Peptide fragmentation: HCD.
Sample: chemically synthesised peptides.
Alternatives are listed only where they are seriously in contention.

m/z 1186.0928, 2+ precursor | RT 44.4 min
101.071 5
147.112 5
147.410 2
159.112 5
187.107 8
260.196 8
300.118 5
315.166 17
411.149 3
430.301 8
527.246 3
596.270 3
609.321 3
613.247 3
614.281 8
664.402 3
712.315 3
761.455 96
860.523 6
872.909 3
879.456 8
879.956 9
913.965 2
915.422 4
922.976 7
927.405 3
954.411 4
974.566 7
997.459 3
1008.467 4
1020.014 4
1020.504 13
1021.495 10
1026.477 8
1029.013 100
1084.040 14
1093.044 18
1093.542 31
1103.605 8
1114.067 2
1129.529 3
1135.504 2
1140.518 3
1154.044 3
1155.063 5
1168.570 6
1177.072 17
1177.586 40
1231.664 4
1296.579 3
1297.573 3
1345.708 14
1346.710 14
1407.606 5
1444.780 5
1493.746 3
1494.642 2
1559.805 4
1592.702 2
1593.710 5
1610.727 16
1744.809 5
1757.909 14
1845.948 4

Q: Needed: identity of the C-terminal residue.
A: K (lysine).

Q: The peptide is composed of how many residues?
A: 22 amino acid residues.

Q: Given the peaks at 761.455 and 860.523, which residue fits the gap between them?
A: The gap is 99.068, which matches valine (V), residue mass 99.068.

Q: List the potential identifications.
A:
- SVQPDSPTDVNQENVPSFGILK | 99%

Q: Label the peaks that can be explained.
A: immonium Q (101.071), y1 (147.112), a2 (159.112), b2 (187.107), y2 (260.196), int PDS (300.118), b3 (315.166), y4 (430.301), b5 (527.246), b6-H2O (596.270), int PDSPTD (613.247), b6 (614.281), y6 (664.402), y7 (761.455), y8 (860.523), y16++ (879.456), y16++ isotope (879.956), y17-H2O++ (913.965), y17++ (922.976), b9 (927.405), y9 (974.566), b10-H2O (1008.467), y19-H2O++ (1020.014), y19-NH3++ (1020.504), b10 (1026.477), y19++ (1029.013), y20-H2O++ (1084.040), y20++ (1093.044), y20++ isotope (1093.542), y10 (1103.605), b11 (1140.518), precursor-NH3++ (1177.586), y11 (1231.664), y12 (1345.708), y12 isotope (1346.710), y13 (1444.780), b14-NH3 (1494.642), y14 (1559.805), b15-NH3 (1593.710), b15 (1610.727), y16 (1757.909)

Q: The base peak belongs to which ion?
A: The peak at m/z 1029.013 is assigned to y19++, which represents the last 19 residues (PDSPTDVNQENVPSFGILK), charge 2+.

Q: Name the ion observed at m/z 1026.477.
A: The peak at m/z 1026.477 is b10: the first 10 residues (SVQPDSPTDV), charge 1+.

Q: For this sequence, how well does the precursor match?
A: Using the theoretical m/z of 1186.0924, one obtains an error of +0.3 ppm.

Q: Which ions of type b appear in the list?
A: b2, b3, b5, b6, b9, b10, b11 and b15.